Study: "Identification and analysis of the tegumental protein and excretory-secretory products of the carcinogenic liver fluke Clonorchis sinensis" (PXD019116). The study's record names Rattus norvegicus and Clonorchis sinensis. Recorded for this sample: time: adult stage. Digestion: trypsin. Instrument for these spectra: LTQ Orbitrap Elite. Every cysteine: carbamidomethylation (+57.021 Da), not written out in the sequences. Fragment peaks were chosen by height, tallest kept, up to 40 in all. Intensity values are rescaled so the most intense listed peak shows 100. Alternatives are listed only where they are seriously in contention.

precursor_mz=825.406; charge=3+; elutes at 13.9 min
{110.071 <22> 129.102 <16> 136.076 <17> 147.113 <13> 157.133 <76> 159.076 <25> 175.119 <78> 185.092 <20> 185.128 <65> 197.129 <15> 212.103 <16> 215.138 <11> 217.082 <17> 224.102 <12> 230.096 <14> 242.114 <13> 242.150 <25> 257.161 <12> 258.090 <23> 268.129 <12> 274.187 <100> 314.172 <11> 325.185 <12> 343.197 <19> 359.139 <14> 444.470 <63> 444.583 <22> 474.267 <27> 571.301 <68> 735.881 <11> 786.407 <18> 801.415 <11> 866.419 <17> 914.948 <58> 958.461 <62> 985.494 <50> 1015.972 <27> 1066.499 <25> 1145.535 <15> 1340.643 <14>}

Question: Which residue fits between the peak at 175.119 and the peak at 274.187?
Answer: They sit 99.068 apart, and that matches valine (V) (residue mass 99.068).

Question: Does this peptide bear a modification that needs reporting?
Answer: No, none.

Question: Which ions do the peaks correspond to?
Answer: y1 +R = 175.119, y2 +V = 274.187, y4 +AE = 474.267, y7 +PTE = 801.415, y9 +PS = 985.494, y10^2+ +R = 571.301, y13^2+ +LTD = 735.881, y14^2+ +T = 786.407, y15^2+ +C = 866.419, y16^2+ +P = 914.948, y17^2+ +S = 958.461, y18^2+ +D = 1015.972, y19^2+ +T = 1066.499, y21^2+ +GT = 1145.535, b2 +LA = 185.128, b3 +G = 242.150, b4 +T = 343.197, y2-NH3 = 257.161, y12-NH3 = 1340.643, b4-H2O = 325.185, a2 = 157.133, internal GT = 159.076, internal SP = 185.092, internal TL-H2O = 197.129, internal TL = 215.138, internal TD = 217.082, internal PC-CO = 230.096, internal PC = 258.090, internal PCT = 359.139

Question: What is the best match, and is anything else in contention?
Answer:
1. LAGTTDSPCTLTDRPSPTEAEVR (confidence 0.99)

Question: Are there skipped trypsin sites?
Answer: There are none.